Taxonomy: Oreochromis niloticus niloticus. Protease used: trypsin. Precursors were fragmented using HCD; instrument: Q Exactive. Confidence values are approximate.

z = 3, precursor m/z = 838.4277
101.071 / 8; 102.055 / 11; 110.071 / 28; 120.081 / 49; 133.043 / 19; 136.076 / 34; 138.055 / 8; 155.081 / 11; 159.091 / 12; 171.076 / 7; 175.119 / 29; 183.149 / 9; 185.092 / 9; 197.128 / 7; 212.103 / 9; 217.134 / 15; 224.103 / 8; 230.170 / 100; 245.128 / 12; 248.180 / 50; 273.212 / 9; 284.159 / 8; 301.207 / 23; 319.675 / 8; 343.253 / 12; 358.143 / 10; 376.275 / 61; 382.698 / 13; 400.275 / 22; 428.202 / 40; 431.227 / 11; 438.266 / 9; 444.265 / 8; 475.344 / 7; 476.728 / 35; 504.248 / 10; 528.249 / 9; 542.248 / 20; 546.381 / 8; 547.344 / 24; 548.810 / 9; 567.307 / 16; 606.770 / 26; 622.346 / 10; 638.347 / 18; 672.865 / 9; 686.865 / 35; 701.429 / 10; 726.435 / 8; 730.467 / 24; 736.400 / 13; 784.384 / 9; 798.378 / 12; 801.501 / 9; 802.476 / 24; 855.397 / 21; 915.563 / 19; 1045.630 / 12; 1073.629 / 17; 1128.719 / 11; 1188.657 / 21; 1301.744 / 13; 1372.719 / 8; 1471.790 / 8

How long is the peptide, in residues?
21 residues in total.

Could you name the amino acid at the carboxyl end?
R = arginine.

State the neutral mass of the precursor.
Multiplying (m/z − 1.00728) by 3 gives a neutral mass of 2512.261 Da.

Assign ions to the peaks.
175.119 [y1+ +R], 701.429 [y6+], 802.476 [y7+ +T], 915.563 [y8+ +L], 1073.629 [y10+ +SA], 1188.657 [y11+ +D], 1301.744 [y12+ +I], 301.207 [b1+ +[TMT6plex]-A], 438.266 [b2+ +H], 567.307 [b3+ +E], 284.159 [b3++], 638.347 [b4+ +A], 319.675 [b4++], 798.378 [b5+ +C[Carbamidomethyl]], 855.397 [b6+ +G], 428.202 [b6++], 476.728 [b7++ +P], 542.248 [b8++ +M], 606.770 [b9++ +E], 273.212 [a1+], 358.143 [internal-PME], 101.071 [imm(Q)], 102.055 [imm(E)], 110.071 [imm(H)], 133.043 [imm(C(cam))], 230.170 [tag ion]

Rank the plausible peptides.
[TMT6plex]-AHEAC[Carbamidomethyl]GPMEIDSALTAIQTLR
Estimated probability: 0.99

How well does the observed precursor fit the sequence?
The calculated m/z equals 838.4278; accordingly, the error equals -0.2 ppm.

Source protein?
Talin 2a (TLN2, A0A669DSP6), residues 1063 to 1083.

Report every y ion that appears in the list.
y1, y6, y7, y8, y10, y11 and y12.